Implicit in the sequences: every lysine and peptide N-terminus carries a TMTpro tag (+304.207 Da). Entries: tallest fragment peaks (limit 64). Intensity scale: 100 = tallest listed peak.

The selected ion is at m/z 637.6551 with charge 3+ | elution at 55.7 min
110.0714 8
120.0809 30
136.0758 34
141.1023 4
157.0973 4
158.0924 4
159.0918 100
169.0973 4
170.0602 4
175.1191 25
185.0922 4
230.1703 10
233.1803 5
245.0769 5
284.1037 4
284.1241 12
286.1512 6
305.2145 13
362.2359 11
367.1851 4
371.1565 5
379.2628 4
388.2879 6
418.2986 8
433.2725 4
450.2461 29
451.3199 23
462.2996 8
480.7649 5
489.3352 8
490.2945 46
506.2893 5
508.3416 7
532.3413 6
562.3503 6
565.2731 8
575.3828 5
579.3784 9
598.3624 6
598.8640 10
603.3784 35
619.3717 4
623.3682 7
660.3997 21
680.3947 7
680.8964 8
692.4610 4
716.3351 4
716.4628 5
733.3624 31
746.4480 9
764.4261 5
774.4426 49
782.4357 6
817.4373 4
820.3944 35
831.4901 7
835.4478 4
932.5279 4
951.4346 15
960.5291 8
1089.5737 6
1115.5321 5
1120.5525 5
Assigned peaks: y1 = 175.1191, y3 = 450.2461, y4 = 565.2731, y6 = 733.3624, y6^2 = 367.1851, y7 = 820.3944, y8 = 951.4346, b1 = 362.2359, b2 = 490.2945, b3 = 603.3784, b4 = 660.3997, b5 = 774.4426, b6 = 960.5291, y1-17 = 158.0924, y2-17 = 286.1512, y6-17 = 716.3351, a2 = 462.2996, a3 = 575.3828, a5 = 746.4480, a6 = 932.5279, internal PA-28 = 141.1023, internal SP-28 = 157.0973, internal PA = 169.0973, internal SP = 185.0922, internal PAD = 284.1241, internal SPAD = 371.1565, imm F = 120.0809, imm W = 159.0918, cleaved tag = 305.2145
Top candidate: GQLGNWMSPADFQR [99%]
Mods: only the fixed ones
Precursor mass error: +0.3 ppm
Intensity explained: 68%
Cleavages seen: 11 of 13
From protein: Phosphoenolpyruvate carboxykinase [GTP], mitochondrial (PCK2, Q16822)
Precursor neutral mass: 1909.943 Da

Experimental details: Material from Homo sapiens was analysed. Sample conditions: strain: LNCaP; material: nuclear lysate. Enzymatic digestion was performed using trypsin. Measured on Orbitrap Exploris 480 (HCD).